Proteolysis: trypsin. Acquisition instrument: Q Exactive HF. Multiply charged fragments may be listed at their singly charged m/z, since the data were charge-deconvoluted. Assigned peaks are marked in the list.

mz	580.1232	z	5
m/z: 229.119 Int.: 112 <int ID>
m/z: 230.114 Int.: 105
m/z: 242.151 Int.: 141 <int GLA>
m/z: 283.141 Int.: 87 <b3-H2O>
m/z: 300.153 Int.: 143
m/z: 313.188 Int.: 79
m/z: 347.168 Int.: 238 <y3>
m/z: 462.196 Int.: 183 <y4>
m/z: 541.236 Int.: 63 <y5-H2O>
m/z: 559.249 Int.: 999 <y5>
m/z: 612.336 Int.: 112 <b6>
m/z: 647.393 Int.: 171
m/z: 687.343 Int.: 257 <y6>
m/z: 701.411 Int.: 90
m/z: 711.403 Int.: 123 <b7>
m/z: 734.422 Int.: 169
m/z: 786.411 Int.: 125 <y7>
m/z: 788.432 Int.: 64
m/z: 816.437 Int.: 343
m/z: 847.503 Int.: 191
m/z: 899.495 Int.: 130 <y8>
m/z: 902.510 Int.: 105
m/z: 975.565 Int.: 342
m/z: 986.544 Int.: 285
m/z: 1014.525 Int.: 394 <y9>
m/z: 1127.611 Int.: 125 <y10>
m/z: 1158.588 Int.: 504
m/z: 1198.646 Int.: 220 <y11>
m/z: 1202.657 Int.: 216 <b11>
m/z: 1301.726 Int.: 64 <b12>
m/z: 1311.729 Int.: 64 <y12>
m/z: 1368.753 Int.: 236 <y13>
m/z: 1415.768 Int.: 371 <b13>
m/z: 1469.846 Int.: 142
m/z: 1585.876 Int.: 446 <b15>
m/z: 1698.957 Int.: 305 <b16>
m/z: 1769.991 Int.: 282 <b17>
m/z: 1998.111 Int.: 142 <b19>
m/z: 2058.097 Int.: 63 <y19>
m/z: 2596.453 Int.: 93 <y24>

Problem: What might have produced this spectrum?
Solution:
#1 DGKPTLVKPEHVNLGLAIDLVKPN(+0.98)GDR (almost certain)

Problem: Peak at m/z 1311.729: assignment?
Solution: m/z 1311.729 = y12; the last 12 residues (LAIDLVKPNGDR), charge 1+.

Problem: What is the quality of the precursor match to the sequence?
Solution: Since the calculated m/z is 580.1236, the error works out to -0.8 ppm.